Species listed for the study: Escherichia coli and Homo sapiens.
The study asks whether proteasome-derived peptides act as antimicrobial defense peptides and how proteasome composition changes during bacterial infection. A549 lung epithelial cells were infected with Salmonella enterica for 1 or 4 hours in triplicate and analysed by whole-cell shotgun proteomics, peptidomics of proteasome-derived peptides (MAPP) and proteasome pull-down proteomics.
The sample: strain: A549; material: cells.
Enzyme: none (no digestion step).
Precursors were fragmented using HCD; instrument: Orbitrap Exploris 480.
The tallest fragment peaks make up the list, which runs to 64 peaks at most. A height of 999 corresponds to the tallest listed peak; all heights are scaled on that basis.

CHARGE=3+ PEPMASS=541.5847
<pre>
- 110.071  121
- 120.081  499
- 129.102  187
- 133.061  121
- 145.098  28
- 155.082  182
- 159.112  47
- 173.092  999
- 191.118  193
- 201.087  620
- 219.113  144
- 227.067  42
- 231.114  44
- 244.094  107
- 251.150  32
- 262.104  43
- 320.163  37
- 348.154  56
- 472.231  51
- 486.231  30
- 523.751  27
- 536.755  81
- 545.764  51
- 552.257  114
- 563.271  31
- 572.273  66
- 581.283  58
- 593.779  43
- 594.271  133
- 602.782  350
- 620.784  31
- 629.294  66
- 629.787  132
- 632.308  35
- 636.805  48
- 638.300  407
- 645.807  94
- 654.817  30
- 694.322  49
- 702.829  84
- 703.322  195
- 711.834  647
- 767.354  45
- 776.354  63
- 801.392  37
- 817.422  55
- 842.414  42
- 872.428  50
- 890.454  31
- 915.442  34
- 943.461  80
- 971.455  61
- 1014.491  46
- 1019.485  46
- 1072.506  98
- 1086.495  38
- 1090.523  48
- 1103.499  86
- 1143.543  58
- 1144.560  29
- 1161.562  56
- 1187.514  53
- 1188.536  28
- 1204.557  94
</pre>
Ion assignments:
ion	m/z
y1 +N	133.06
y2 +E	262.10
y7	817.42
y9 2+ +ND	523.75
y10 +G	1103.50
y10 2+	552.26
y11 +T	1204.56
y11 2+	602.78
y12 2+ +A	638.30
y13 2+ +F	711.83
y14 2+ +E	776.35
b2 +AE	201.09
b3 +F	348.15
b10	1090.52
b10 2+	545.76
b12 2+ +EA	645.81
y2-H2O	244.09
y11-H2O 2+	593.78
y11-NH3 2+	594.27
y12-H2O 2+	629.29
y12-NH3 2+	629.79
y13-H2O 2+	702.83
y13-NH3 2+	703.32
y14-H2O 2+	767.35
b12-H2O 2+	636.81
a2	173.09
a3	320.16
int. FA-CO	191.12
int. FA	219.11
immonium F	120.08
ID: AEFATGNDRKEAAEN [0.98]
Calculated monoisotopic mass: 1621.7332 Da; Intensity explained: 74%; Cleavages seen: 11 of 14; From protein: 14-3-3 protein epsilon (YWHAE, P62258); Position in protein: 133-147; Organism: Homo sapiens